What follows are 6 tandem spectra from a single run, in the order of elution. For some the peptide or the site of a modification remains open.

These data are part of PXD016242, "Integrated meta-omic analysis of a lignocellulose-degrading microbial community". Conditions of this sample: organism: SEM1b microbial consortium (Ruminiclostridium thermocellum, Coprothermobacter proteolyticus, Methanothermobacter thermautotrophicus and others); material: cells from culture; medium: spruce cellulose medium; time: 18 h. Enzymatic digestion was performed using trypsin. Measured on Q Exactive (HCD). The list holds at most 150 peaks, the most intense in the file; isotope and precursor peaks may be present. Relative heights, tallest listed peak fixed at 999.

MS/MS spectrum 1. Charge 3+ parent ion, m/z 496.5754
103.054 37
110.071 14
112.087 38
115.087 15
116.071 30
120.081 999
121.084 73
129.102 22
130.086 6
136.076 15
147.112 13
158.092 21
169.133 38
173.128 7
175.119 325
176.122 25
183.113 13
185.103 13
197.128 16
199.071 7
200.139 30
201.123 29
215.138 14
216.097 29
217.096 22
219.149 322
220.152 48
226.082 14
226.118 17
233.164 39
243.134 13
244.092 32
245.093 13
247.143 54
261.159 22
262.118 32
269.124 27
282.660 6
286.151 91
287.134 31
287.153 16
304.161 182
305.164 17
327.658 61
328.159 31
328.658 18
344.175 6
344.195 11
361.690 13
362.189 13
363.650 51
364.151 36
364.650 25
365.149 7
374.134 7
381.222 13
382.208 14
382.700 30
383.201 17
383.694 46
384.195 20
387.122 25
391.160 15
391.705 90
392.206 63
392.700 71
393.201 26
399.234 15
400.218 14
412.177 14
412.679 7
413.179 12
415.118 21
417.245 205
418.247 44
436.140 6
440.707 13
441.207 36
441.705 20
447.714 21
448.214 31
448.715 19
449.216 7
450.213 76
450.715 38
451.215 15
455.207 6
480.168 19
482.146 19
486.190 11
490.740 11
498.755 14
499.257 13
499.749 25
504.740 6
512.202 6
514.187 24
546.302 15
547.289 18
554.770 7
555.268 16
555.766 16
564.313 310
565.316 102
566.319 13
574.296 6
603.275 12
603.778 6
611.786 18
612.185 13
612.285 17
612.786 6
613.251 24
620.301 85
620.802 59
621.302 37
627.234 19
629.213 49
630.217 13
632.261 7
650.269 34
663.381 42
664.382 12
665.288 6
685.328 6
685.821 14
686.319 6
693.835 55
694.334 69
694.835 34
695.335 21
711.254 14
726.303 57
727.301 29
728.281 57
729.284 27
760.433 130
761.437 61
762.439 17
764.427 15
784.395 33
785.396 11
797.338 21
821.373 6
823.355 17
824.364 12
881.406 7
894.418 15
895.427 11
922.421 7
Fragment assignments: 175.119 [y1 +R], 304.161 [y2 +E], 417.245 [y3 +L], 564.313 [y4 +F], 282.660 [y4^2], 663.381 [y5 +V], 760.433 [y6 +P], 450.213 [y7^2 +D[+23.9581]], 499.749 [y8^2 +V], 247.143 [b2 +VF], 728.281 [b6], 158.092 [y1-NH3], 286.151 [y2-H2O], 287.134 [y2-NH3], 399.234 [y3-H2O], 400.218 [y3-NH3], 546.302 [y4-H2O], 547.289 [y4-NH3], 881.406 [y7-H2O], 441.207 [y7-H2O^2], 490.740 [y8-H2O^2], 555.268 [y9-H2O^2], 685.821 [y11-H2O^2], 711.254 [b6-NH3], 219.149 [a2], 169.133 [internal-PV-CO], 197.128 [internal-PV], 215.138 [internal-LE-CO], 216.097 [internal-NE-CO], 226.082 [internal-NE-H2O], 233.164 [internal-FL-CO], 243.134 [internal-LE], 244.092 [internal-NE], 261.159 [internal-FL], 262.118 [internal-FN], 344.195 [internal-PVF], 391.160 [internal-FNE], 482.146 [internal-NEVD[+23.9581]], 112.087 [immonium R-NH3], 120.081 [immonium F], 121.084 [immonium F+i], 176.122 [y1+i], 220.152 [a2+i], 287.153 [y2-H2O+i], 305.164 [y2+i], 418.247 [y3+i], 441.705 [y7-H2O^2+i], 450.715 [y7^2+i], 451.215 [y7^2+2i], 555.766 [y9-H2O^2+i], 565.316 [y4+i], 566.319 [y4+2i], 664.382 [y5+i], 686.319 [y11-H2O^2+i], 729.284 [b6+i], 761.437 [y6+i], 762.439 [y6+2i]
Leading candidate: VFNEVDPVFLER with an aluminium ion in place of three protons (+23.958 Da); the site is not settled - 90%
Taxon: Coprothermobacter proteolyticus; Precursor neutral mass: 1486.704 Da

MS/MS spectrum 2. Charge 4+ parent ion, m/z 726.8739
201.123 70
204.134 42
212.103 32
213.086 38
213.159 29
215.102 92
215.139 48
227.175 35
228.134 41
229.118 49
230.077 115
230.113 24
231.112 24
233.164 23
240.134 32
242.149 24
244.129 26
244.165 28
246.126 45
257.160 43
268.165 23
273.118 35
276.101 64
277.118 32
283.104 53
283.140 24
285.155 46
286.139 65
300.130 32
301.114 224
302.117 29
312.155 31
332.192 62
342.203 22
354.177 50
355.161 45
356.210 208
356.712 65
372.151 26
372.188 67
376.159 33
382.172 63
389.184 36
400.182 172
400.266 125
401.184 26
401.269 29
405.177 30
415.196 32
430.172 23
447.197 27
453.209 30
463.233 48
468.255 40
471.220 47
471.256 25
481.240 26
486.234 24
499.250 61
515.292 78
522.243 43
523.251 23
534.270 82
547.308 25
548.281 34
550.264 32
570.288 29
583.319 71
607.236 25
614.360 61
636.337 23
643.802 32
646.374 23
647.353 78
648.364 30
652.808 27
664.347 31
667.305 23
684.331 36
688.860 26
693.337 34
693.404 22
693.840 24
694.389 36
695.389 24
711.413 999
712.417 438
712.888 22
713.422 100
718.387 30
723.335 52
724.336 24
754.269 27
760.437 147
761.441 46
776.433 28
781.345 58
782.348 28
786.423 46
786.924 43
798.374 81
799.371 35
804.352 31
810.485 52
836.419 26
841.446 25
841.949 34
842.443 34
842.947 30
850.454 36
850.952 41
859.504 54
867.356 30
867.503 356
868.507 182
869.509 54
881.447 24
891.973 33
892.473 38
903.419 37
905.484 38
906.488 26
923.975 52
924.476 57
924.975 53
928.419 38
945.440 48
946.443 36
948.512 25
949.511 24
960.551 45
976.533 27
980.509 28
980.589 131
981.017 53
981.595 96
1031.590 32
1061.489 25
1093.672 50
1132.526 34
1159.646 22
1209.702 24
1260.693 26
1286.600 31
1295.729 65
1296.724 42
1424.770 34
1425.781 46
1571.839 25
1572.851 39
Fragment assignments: 244.165 [y2 +PK], 400.266 [y3 +R], 515.292 [y4 +D], 614.360 [y5 +V], 711.413 [y6 +P], 356.210 [y6^2], 810.485 [y7 +V], 867.503 [y8 +G], 980.589 [y9 +L], 1093.672 [y10 +I], 1295.729 [y12 +SD], 1424.770 [y13 +Q[+0.9840]], 712.888 [y13^2], 1571.839 [y14 +F], 786.423 [y14^2], 850.454 [y15^2 +Q], 923.975 [y16^2 +M[+15.9949]], 980.509 [y17^2 +L], 215.102 [b2 +VD], 400.182 [b5 +GGA], 499.250 [b6 +V], 570.288 [b7 +A], 684.331 [b8 +N], 798.374 [b9 +N], 945.440 [b10 +F], 693.404 [y6-H2O], 694.389 [y6-NH3], 841.446 [y15-H2O^2], 891.973 [y16-CH4SO^2], 948.512 [y17-CH4SO^2], 382.172 [b5-H2O], 481.240 [b6-H2O], 667.305 [b8-NH3], 781.345 [b9-NH3], 928.419 [b10-NH3], 244.129 [a3], 372.188 [a5], 471.256 [a6], 201.123 [internal-DI-CO], 227.175 [internal-IL], 228.134 [internal-GAV], 229.118 [internal-DI], 230.077 [internal-DGG], 242.149 [internal-AVA], 276.101 [internal-M[+15.9949]Q], 277.118 [internal-FQ[+0.9840]], 285.155 [internal-VAN], 300.130 [internal-ANN], 301.114 [internal-DGGA], 312.155 [internal-PVD], 342.203 [internal-DIL], 376.159 [internal-NNF], 389.184 [internal-LM[+15.9949]Q], 405.177 [internal-QFQ[+0.9840]], 447.197 [internal-ANNF], 468.255 [internal-PVDR], 302.117 [internal-DGGA+i], 356.712 [y6^2+i], 401.184 [b5+i], 401.269 [y3+i], 695.389 [y6-NH3+i], 712.417 [y6+i], 713.422 [y6+2i], 782.348 [b9-NH3+i], 786.924 [y14^2+i], 799.371 [b9+i], 841.949 [y15-H2O^2+i], 842.443 [y15-H2O^2+2i], 842.947 [y15-H2O^2+3i], 850.952 [y15^2+i], 868.507 [y8+i], 869.509 [y8+2i], 892.473 [y16-CH4SO^2+i], 924.476 [y16^2+i], 924.975 [y16^2+2i], 946.443 [b10+i], 981.017 [y17^2+i], 981.595 [y9+i], 1296.724 [y12+i], 1425.781 [y13+i], 1572.851 [y14+i]
Leading candidate: VDGGAVANNFLM[+15.9949]QFQ[+0.9840]SDILGVPVDRPK - 98%
Modifications: oxidation on M12 and deamidation on Q15; Intensity explained: 70%; Bond coverage: 21 of 26; Taxon: Tepidanaerobacter acetatoxydans; Precursor neutral mass: 2903.466 Da

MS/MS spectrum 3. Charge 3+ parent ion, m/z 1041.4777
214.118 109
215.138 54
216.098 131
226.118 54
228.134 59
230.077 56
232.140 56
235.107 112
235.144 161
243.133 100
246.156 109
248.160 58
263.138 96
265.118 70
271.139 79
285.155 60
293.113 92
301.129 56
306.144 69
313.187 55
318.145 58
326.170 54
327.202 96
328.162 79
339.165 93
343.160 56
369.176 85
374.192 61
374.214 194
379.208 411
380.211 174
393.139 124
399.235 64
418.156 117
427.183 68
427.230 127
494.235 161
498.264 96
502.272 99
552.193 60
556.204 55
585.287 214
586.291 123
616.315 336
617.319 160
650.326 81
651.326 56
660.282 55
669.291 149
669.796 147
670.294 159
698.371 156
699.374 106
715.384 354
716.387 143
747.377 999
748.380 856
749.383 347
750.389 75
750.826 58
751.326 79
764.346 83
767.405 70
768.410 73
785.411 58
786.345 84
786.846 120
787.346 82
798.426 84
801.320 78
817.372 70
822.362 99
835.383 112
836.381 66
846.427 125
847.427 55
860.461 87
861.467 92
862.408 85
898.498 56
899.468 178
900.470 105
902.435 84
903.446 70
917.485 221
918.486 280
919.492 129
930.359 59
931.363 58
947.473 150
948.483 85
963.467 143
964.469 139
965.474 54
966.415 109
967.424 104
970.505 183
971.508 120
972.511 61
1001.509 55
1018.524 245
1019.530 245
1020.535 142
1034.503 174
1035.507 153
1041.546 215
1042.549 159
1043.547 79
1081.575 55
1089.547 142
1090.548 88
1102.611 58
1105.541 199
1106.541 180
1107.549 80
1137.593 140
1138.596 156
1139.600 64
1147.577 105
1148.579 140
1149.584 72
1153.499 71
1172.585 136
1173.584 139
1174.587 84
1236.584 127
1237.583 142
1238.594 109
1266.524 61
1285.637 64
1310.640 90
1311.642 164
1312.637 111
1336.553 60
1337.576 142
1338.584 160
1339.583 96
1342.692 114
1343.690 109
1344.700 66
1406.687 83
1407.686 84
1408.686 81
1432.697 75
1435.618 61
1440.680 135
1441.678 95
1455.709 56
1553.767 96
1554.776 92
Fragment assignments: 246.156 [y2 +AR], 374.214 [y4 +GA], 502.272 [y5 +Q], 616.315 [y6 +N], 715.384 [y7 +V], 846.427 [y8 +M], 947.473 [y9 +T], 1089.547 [y11 +AA], 1236.584 [y12 +M[+15.9949]], 1406.687 [y14 +GL], 263.138 [b2 +VY], 764.346 [b7], 835.383 [b8 +A], 966.415 [b9 +M], 1337.576 [b12 +WNA], 1172.585 [y12-CH4SO], 1342.692 [y14-CH4SO], 817.372 [b8-H2O], 235.144 [a2], 214.118 [internal-AAA], 271.139 [internal-AAAG], 306.144 [internal-AYA], 313.187 [internal-AAGL], 328.162 [internal-QGAA], 617.319 [y6+i], 716.387 [y7+i], 836.381 [b8+i], 847.427 [y8+i], 948.483 [y9+i], 967.424 [b9+i], 1090.548 [y11+i], 1173.584 [y12-CH4SO+i], 1174.587 [y12-CH4SO+2i], 1237.583 [y12+i], 1238.594 [y12+2i], 1338.584 [b12+i], 1339.583 [b12+2i], 1343.690 [y14-CH4SO+i], 1344.700 [y14-CH4SO+2i], 1407.686 [y14+i], 1408.686 [y14+2i]
Leading candidate: VYGTDDLAMWNAYAAAGLM[+15.9949]AATMVNQGAAR with an M+3 precursor - 45%; or VYGTDDLAMWNAYAAAGLMAATM[+15.9949]VNQGAAR with an M+3 precursor - 35%; or VYGTDDLAMWN[+0.9840]AYAAAGLM[+15.9949]AATMVNQGAAR with an M+2 precursor - 5%
Taxon: Methanothermobacter thermautotrophicus; Precursor neutral mass: 3121.411 Da (M+3 peak)

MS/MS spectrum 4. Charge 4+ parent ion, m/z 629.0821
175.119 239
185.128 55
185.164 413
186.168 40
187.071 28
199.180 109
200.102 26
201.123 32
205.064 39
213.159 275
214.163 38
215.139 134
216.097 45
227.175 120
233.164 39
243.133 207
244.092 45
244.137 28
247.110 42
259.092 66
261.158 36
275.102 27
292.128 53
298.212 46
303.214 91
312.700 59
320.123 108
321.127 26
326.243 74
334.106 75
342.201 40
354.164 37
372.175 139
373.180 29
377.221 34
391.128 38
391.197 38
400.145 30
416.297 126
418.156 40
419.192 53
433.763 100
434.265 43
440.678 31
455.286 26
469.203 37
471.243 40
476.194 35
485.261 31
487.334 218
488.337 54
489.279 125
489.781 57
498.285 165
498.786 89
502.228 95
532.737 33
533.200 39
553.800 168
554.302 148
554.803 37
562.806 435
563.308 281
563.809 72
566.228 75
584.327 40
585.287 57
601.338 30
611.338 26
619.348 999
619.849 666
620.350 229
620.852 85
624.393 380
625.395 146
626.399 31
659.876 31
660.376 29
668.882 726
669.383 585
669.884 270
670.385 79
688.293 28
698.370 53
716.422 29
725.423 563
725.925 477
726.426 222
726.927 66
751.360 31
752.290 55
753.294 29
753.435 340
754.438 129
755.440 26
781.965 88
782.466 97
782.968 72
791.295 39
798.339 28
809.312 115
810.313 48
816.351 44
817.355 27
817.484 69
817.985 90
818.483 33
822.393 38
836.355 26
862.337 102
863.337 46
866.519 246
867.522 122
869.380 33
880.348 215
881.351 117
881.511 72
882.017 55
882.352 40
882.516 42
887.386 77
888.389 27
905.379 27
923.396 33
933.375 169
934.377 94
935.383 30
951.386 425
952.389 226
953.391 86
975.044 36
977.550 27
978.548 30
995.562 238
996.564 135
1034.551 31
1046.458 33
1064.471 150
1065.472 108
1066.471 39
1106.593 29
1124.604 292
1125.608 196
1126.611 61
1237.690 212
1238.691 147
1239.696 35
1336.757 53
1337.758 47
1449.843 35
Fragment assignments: 175.119 [y1 +R], 303.214 [y2 +K], 416.297 [y3 +L], 487.334 [y4 +A], 624.393 [y5 +H], 312.700 [y5^2], 753.435 [y6 +E], 377.221 [y6^2], 866.519 [y7 +L], 433.763 [y7^2], 995.562 [y8 +E], 498.285 [y8^2], 1124.604 [y9 +E], 562.806 [y9^2], 1237.690 [y10 +L], 619.348 [y10^2], 1336.757 [y11 +V], 668.882 [y11^2], 1449.843 [y12 +L], 725.423 [y12^2], 781.965 [y13^2 +I], 817.484 [y14^2 +A], 881.511 [y16^2 +GA], 320.123 [b3 +N[+0.9840]GF], 419.192 [b4 +V], 566.228 [b5 +M[+15.9949]], 752.290 [b7 +GE], 809.312 [b8 +G], 880.348 [b9 +A], 951.386 [b10 +A], 1064.471 [b11 +I], 977.550 [y8-H2O], 489.279 [y8-H2O^2], 1106.593 [y9-H2O], 553.800 [y9-H2O^2], 659.876 [y11-H2O^2], 716.422 [y12-H2O^2], 502.228 [b5-CH4SO], 688.293 [b7-CH4SO], 791.295 [b8-H2O], 816.351 [b9-CH4SO], 862.337 [b9-H2O], 887.386 [b10-CH4SO], 933.375 [b10-H2O], 1046.458 [b11-H2O], 292.128 [a3], 391.197 [a4], 923.396 [a10], 185.128 [internal-AI], 185.164 [internal-LV-CO], 187.071 [internal-GE], 199.180 [internal-IL-CO], 200.102 [internal-GAA], 205.064 [internal-M[+15.9949]G], 213.159 [internal-LV], 215.139 [internal-LE-CO], 227.175 [internal-IL], 243.133 [internal-LE], 244.092 [internal-GEG], 247.110 [internal-VM[+15.9949]], 259.092 [internal-EE], 298.212 [internal-AIL], 326.243 [internal-ILV], 334.106 [internal-M[+15.9949]GE], 342.201 [internal-VLE], 354.164 [internal-LEE-H2O], 372.175 [internal-LEE], 391.128 [internal-M[+15.9949]GEG], 455.286 [internal-LVLE], 471.243 [internal-VLEE], 485.261 [internal-LEEL], 186.168 [internal-LV-CO+i], 214.163 [internal-LV+i], 244.137 [internal-LE+i], 321.127 [b3+i], 373.180 [internal-LEE+i], 434.265 [y7^2+i], 488.337 [y4+i], 489.781 [y8-H2O^2+i], 498.786 [y8^2+i], 554.302 [y9-H2O^2+i], 554.803 [y9-H2O^2+2i], 563.308 [y9^2+i], 563.809 [y9^2+2i], 619.849 [y10^2+i], 620.350 [y10^2+2i], 620.852 [y10^2+3i], 625.395 [y5+i], 626.399 [y5+2i], 660.376 [y11-H2O^2+i], 669.383 [y11^2+i], 669.884 [y11^2+2i], 670.385 [y11^2+3i], 725.925 [y12^2+i], 726.426 [y12^2+2i], 726.927 [y12^2+3i], 753.294 [b7+i], 754.438 [y6+i], 755.440 [y6+2i], 782.466 [y13^2+i], 782.968 [y13^2+2i], 810.313 [b8+i], 817.355 [b9-CH4SO+i], 817.985 [y14^2+i], 818.483 [y14^2+2i], 863.337 [b9-H2O+i], 867.522 [y7+i], 881.351 [b9+i], 882.017 [y16^2+i], 882.352 [b9+2i], 882.516 [y16^2+2i], 888.389 [b10-CH4SO+i], 934.377 [b10-H2O+i], 935.383 [b10-H2O+2i], 952.389 [b10+i], 953.391 [b10+2i], 978.548 [y8-H2O+i], 996.564 [y8+i], 1065.472 [b11+i], 1066.471 [b11+2i], 1125.608 [y9+i], 1126.611 [y9+2i], 1238.691 [y10+i], 1239.696 [y10+2i], 1337.758 [y11+i]
Leading candidate: N[+0.9840]GFVM[+15.9949]GEGAAILVLEELEHALKR - 99%
Modifications: deamidation on N1 and oxidation on M5; Intensity explained: 95%; Bond coverage: 19 of 22; Taxon: Acetivibrio thermocellus; Precursor neutral mass: 2512.299 Da

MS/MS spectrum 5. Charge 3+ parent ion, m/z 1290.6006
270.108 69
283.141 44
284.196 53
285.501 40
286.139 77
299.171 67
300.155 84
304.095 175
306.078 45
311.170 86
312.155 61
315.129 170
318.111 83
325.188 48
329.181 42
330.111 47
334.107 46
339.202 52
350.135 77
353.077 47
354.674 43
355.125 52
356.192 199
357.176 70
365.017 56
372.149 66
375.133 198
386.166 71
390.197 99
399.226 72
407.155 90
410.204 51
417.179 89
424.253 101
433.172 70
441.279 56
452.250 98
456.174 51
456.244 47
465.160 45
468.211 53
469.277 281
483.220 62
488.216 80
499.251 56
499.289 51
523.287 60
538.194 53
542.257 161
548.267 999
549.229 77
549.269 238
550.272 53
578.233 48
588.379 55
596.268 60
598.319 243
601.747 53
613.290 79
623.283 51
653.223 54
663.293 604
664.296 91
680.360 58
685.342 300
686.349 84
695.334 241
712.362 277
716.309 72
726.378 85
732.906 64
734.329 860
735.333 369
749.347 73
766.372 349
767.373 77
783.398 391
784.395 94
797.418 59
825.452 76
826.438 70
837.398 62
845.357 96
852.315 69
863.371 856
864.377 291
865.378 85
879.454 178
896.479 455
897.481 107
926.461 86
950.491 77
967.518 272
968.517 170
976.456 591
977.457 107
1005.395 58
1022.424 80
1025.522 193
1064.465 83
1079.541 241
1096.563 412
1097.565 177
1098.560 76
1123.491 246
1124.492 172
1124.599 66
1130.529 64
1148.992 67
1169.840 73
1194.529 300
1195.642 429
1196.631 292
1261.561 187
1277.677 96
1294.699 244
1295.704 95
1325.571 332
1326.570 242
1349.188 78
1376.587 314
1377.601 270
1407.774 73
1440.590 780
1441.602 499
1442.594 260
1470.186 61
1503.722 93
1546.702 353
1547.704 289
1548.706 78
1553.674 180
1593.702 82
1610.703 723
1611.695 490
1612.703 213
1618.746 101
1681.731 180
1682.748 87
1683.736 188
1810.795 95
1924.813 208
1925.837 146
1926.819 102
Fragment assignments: 390.197 [y3 +ENK], 548.267 [y5 +GT], 663.293 [y6 +D], 734.329 [y7 +A], 863.371 [y8 +E], 976.456 [y9 +I], 1123.491 [y10 +M[+15.9949]], 1194.529 [y11 +A], 1325.571 [y12 +M], 1440.590 [y13 +D], 1553.674 [y14 +I], 1610.703 [y15 +G], 1681.731 [y16 +A], 1924.813 [y18 +DQ], 356.192 [b4], 469.277 [b5 +I], 712.362 [b7 +NE], 783.398 [b8 +A], 896.479 [b9 +L], 967.518 [b10 +A], 1096.563 [b11 +E], 1195.642 [b12 +V], 1294.699 [b13 +V], 1407.774 [b14 +I], 845.357 [y8-H2O], 1130.529 [y11-CH4SO], 1546.702 [y15-CH4SO], 452.250 [b5-NH3], 695.334 [b7-NH3], 766.372 [b8-NH3], 879.454 [b9-NH3], 950.491 [b10-NH3], 1079.541 [b11-NH3], 1277.677 [b13-NH3], 441.279 [a5], 286.139 [internal-GID], 299.171 [internal-ANI], 300.155 [internal-AEV], 304.095 [internal-GMD], 315.129 [internal-NEA], 318.111 [internal-MDA], 350.135 [internal-DAY], 357.176 [internal-INE], 372.149 [internal-DQAG], 375.133 [internal-GMDA], 399.226 [internal-AEVV], 407.155 [internal-YDQ], 417.179 [internal-IGMD], 465.160 [internal-DAYD], 549.269 [y5+i], 550.272 [y5+2i], 664.296 [y6+i], 735.333 [y7+i], 767.373 [b8-NH3+i], 784.395 [b8+i], 864.377 [y8+i], 865.378 [y8+2i], 897.481 [b9+i], 968.517 [b10+i], 977.457 [y9+i], 1097.565 [b11+i], 1098.560 [b11+2i], 1124.492 [y10+i], 1295.704 [b13+i], 1326.570 [y12+i], 1441.602 [y13+i], 1442.594 [y13+2i], 1547.704 [y15-CH4SO+i], 1548.706 [y15-CH4SO+2i], 1611.695 [y15+i], 1612.703 [y15+2i], 1682.748 [y16+i]
Leading candidate: AVANINEALAEVVIGMDAYDQAGIDMAM[+15.9949]IEADGTENK with an M+1 precursor - 98%
Modifications: oxidation on M28; Intensity explained: 74%; Bond coverage: 24 of 36; Taxon: Coprothermobacter proteolyticus; Precursor neutral mass: 3868.780 Da (M+1 peak)

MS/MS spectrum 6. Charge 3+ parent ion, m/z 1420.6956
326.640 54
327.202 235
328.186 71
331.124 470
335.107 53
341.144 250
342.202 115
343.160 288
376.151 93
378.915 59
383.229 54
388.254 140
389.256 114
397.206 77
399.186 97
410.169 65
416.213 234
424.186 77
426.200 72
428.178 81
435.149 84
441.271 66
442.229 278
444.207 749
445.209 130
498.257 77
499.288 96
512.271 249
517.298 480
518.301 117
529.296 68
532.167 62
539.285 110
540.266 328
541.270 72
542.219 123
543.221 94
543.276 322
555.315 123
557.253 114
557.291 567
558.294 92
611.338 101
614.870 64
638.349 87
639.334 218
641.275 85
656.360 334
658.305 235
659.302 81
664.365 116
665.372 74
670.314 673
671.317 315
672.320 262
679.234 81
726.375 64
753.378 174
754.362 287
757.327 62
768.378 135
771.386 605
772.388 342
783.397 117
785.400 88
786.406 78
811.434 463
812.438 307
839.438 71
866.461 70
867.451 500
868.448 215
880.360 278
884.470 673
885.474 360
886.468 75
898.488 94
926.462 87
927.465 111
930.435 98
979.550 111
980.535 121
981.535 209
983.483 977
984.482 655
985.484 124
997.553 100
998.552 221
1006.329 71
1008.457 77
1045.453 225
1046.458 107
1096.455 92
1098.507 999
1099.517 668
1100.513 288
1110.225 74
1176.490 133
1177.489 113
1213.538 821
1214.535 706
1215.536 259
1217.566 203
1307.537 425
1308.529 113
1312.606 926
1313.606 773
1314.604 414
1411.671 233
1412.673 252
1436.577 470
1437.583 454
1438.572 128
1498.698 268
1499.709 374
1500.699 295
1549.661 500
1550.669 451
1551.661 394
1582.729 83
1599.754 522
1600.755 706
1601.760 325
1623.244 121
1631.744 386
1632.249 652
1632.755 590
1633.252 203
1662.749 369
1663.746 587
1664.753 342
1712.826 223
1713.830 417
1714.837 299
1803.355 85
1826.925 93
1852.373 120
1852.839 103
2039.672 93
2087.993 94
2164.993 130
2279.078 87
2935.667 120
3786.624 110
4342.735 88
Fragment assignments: 388.254 [y3 +IQK], 517.298 [y4 +E], 664.365 [y5 +F], 811.434 [y6 +F], 926.462 [y7 +D], 983.483 [y8 +G], 1098.507 [y9 +N[+0.9840]], 1213.538 [y10 +D], 1312.606 [y11 +V], 1411.671 [y12 +V], 1498.698 [y13 +S], 1599.754 [y14 +T], 1712.826 [y15 +I], 1582.729 [y27^2], 444.207 [b4], 557.291 [b5 +L], 656.360 [b6 +V], 771.386 [b7 +D], 884.470 [b8 +I], 997.553 [b9 +I], 499.288 [y4-H2O], 426.200 [b4-H2O], 539.285 [b5-H2O], 540.266 [b5-NH3], 638.349 [b6-H2O], 639.334 [b6-NH3], 753.378 [b7-H2O], 754.362 [b7-NH3], 866.461 [b8-H2O], 867.451 [b8-NH3], 979.550 [b9-H2O], 980.535 [b9-NH3], 416.213 [a4], 529.296 [a5], 327.202 [internal-NLV], 328.186 [internal-LVD], 331.124 [internal-TDN], 341.144 [internal-PQD], 342.202 [internal-DII], 343.160 [internal-DNL], 376.151 [internal-PYD], 410.169 [internal-DFF], 424.186 [internal-FFE], 428.178 [internal-PQDS], 435.149 [internal-N[+0.9840]GDF], 441.271 [internal-LVDI], 442.229 [internal-DNLV], 542.219 [internal-PQDSN], 670.314 [internal-PQDSNK], 445.209 [b4+i], 518.301 [y4+i], 541.270 [b5-NH3+i], 543.221 [internal-PQDSN+i], 558.294 [b5+i], 665.372 [y5+i], 671.317 [internal-PQDSNK+i], 672.320 [internal-PQDSNK+2i], 772.388 [b7+i], 812.438 [y6+i], 868.448 [b8-NH3+i], 885.474 [b8+i], 927.465 [y7+i], 981.535 [b9-NH3+i], 984.482 [y8+i], 985.484 [y8+2i], 998.552 [b9+i], 1099.517 [y9+i], 1100.513 [y9+2i], 1214.535 [y10+i], 1215.536 [y10+2i], 1313.606 [y11+i], 1314.604 [y11+2i], 1412.673 [y12+i], 1499.709 [y13+i], 1600.755 [y14+i], 1601.760 [y14+2i], 1713.830 [y15+i], 1714.837 [y15+2i]
Leading candidate: ITDNLVDIIPQDSNKPYDMMEIITSVVDN[+0.9840]GDFFEIQK with an M+2 precursor - 90%
Modifications: deamidation on N29; Intensity explained: 67%; Bond coverage: 20 of 36; Taxon: Acetivibrio thermocellus; Precursor neutral mass: 4259.065 Da (M+2 peak)